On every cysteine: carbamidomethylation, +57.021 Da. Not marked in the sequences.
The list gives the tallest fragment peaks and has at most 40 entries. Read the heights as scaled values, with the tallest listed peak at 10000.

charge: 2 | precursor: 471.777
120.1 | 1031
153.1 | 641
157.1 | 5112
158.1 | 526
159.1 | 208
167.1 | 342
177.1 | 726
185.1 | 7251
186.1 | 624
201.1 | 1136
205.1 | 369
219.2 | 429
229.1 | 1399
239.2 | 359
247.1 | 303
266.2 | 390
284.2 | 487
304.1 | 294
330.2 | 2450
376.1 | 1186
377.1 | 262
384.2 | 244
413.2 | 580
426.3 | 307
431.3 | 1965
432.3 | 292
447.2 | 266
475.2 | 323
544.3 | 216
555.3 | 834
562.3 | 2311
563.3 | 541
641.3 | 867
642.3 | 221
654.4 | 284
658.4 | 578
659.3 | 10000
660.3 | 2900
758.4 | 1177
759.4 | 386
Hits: {"ALVPMFVR(+10.01)": 0.99}
Modifications: a heavy SILAC label on R8
Elemental formula: C38[13C]6H73N7[15N]4O9S
Theoretical neutral mass: 941.5396 Da
Bonds covered: 3 of 7
Organism: Homo sapiens
Measured neutral mass: 941.539 Da
Order not fixed by the main ion series: A1-V3, F6-R8
Explained peaks: 120.1 [imm(F)], 157.1 [a2], 185.1 [y1 or b2], 330.2 [y5^2+], 413.2 [y3-18], 431.3 [y3], 432.3 [y3 M+1], 544.3 [y4-18], 562.3 [y4], 563.3 [y4 M+1], 641.3 [b6-18], 659.3 [y5], 660.3 [y5 M+1], 758.4 [y6 or b7]

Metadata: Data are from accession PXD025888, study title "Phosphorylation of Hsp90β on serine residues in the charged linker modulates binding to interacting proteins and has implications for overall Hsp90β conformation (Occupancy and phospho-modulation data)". Organism(s): Homo sapiens. Source instrument: Orbitrap Fusion. Expect fragment mass errors of up to 0.5 m/z.